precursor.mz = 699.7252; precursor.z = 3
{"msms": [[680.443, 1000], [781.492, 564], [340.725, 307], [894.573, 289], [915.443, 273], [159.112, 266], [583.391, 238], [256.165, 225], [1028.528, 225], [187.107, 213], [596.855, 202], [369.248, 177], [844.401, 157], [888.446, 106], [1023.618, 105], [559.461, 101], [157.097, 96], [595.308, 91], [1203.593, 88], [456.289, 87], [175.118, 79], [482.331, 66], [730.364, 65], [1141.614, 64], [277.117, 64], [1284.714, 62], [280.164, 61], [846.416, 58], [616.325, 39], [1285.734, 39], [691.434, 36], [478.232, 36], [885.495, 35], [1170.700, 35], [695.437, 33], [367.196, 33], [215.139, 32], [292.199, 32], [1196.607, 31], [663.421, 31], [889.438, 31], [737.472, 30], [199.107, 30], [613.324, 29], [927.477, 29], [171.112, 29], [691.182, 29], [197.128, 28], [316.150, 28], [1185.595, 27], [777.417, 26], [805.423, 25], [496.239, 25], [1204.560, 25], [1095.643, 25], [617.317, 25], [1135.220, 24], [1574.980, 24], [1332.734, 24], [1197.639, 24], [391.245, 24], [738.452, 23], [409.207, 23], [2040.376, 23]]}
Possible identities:
* SVQ(deam)PTVSLGGFEITPPVVLR (0.99)
Mods: deamidation on Q3
Formula: C96H157N23O29
Calculated mass: 2096.1518 Da
Backbone bonds with an ion: 10 of 19
Neutral mass: 2096.154 Da
Peaks accounted for: a2 at 159.11 | int(LG) at 171.11 | y1 at 175.12 | b2 at 187.11 | int(PV) at 197.13 | int(PT) at 199.11 | int(IT) at 215.14 | int(FE) at 277.12 | y5^2+ at 292.20 | b3 at 316.15 | y6^2+ at 340.73 | y7^2+ at 391.25 | b5-H2O at 496.24 | y5 at 583.39 | b6-H2O at 595.31 | b6 at 613.32 | y6-NH3 at 663.42 | y6 at 680.44 | y7 at 781.49 | y8 at 894.57 | b10 at 927.48 | y9 at 1023.62 | b12 at 1203.59

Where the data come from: Taxon: Homo sapiens. Recorded for this sample: strain: NB4; material: cells; medium: RPMI-1640; method: label-free nanoLC-MS/MS, Q Exactive, Top10 HCD. Fragmentation type: HCD.